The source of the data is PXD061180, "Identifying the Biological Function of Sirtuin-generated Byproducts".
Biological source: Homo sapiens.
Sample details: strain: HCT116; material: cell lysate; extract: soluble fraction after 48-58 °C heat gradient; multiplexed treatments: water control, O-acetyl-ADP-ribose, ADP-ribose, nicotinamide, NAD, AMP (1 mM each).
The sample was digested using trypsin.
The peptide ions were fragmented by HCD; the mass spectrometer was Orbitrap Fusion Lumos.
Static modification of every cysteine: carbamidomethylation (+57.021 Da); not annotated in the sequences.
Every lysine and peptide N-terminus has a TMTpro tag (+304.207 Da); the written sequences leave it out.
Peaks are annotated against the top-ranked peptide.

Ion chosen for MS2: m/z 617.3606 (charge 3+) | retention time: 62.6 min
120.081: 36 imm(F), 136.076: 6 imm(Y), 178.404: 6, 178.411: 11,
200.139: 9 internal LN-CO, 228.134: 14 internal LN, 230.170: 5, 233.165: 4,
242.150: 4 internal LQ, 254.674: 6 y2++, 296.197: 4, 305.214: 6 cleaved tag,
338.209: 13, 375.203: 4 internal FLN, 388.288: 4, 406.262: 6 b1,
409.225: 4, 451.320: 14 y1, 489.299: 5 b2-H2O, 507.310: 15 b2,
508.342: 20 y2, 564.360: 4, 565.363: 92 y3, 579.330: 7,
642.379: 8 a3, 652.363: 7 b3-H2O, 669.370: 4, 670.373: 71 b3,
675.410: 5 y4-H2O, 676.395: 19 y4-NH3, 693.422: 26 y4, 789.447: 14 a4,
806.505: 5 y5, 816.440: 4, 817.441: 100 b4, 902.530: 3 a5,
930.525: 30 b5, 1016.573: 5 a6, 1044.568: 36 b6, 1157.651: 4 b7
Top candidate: TTYFLNLQGGK, probability 0.99
Chemical formula: C73[13C]14H138N16[15N]4O23
Precursor mass error: +0.3 ppm
Explained intensity: 89%
Bonds covered: 10 of 10
Source protein: Lipopolysaccharide-responsive and beige-like anchor protein (LRBA, P50851)
Observed mass: 1849.060 Da
Specificity: one end was not made by the enzyme